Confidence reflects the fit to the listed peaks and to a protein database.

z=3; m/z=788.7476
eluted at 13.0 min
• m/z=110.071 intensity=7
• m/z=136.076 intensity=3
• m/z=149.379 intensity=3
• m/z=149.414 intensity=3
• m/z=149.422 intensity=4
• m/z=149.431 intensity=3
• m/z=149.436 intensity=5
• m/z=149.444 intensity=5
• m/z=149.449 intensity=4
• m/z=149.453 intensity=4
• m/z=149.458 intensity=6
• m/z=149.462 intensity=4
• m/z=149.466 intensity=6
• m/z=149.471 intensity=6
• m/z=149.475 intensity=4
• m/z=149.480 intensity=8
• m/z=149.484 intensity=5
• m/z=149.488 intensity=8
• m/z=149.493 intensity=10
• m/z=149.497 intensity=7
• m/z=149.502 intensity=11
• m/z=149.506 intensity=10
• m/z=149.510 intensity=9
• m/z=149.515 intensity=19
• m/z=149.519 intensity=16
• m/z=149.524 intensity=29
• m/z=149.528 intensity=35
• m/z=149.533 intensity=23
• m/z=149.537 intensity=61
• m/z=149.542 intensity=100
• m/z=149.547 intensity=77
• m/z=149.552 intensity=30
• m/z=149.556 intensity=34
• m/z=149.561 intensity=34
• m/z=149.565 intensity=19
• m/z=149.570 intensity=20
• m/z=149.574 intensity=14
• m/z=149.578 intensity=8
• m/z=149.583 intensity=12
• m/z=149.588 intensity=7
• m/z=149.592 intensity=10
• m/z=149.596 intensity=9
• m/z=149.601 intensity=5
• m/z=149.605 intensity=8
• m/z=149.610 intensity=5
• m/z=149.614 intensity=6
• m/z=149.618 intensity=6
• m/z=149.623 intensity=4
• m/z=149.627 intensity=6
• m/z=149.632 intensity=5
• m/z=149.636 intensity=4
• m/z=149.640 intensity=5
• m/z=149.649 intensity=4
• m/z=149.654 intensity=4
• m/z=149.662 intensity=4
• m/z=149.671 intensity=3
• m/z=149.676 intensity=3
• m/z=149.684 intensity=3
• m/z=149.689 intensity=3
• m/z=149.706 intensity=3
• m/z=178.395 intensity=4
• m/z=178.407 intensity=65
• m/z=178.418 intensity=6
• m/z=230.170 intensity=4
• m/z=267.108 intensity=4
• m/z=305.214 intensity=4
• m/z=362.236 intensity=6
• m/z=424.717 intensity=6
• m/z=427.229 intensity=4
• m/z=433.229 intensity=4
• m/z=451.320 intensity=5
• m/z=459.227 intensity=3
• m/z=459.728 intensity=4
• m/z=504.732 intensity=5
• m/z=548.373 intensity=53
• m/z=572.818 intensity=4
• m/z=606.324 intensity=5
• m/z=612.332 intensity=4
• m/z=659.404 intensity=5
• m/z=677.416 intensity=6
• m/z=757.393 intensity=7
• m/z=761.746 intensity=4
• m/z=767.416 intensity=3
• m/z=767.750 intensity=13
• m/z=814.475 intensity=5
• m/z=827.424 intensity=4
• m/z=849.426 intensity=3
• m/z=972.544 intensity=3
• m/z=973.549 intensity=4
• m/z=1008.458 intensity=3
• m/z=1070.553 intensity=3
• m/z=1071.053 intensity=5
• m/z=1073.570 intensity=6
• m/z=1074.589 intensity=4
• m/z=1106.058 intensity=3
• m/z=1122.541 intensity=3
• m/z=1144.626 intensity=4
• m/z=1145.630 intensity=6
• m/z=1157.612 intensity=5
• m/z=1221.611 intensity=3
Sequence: [TMTpro]-GPM[Oxidation]NQC[Carbamidomethyl]LVATGTHEPK[TMTpro] (confidence 90%)
Mods: a TMTpro tag on the N-terminus, oxidation on M3, carbamidomethylation on C6 and a TMTpro tag on K16
Elemental formula: C88[13C]14H168N24[15N]4O31S2
Mass error: -0.6 ppm
Intensity explained: 11%
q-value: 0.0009
Measured neutral mass: 2363.221 Da
Order taken from the database: P2-M3, N4-C6, L7-V8, A9-T10, G11-T12
Ions assigned: 451.320: y1, 548.373: y2, 677.416: y3, 814.475: y4, 972.544: y6, 1144.626: y8, 572.818: y8^2, 362.236: b1, 606.324: b3, 1008.458: b6, 659.404: y3-H2O, 767.416: prec-CH4SO^3, 110.071: imm H, 305.214: intact tag, 1145.630: y8 isotope

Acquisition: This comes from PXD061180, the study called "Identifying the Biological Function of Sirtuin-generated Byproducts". The sample derives from Homo sapiens. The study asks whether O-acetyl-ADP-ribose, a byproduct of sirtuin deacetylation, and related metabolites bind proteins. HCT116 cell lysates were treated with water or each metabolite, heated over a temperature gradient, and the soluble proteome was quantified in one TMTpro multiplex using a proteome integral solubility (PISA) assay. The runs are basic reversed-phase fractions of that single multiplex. Recorded for this sample: strain: HCT116; material: cell lysate; extract: soluble fraction after 48-58 °C heat gradient; multiplexed treatments: water control, O-acetyl-ADP-ribose, ADP-ribose, nicotinamide, NAD, AMP (1 mM each). Protein digestion was performed with trypsin. Mass spectrometer: Orbitrap Fusion Lumos. Fragmentation method: HCD.